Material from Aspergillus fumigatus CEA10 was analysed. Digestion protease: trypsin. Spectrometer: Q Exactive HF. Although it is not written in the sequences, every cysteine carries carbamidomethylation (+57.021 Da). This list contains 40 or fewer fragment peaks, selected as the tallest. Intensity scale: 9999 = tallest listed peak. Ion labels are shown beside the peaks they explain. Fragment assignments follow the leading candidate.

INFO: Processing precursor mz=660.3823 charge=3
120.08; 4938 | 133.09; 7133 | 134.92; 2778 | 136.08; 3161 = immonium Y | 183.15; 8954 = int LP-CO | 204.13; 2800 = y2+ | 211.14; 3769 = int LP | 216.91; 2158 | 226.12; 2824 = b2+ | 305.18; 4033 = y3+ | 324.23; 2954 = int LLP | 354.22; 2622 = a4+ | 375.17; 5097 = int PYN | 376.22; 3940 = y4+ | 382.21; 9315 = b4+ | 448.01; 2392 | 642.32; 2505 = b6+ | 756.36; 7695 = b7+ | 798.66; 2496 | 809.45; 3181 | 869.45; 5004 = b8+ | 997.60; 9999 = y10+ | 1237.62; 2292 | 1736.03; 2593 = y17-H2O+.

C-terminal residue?
K = lysine.

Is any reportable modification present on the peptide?
None.

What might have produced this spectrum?
PQGVPYNLLPLLAQVATGK
How sure: 0.99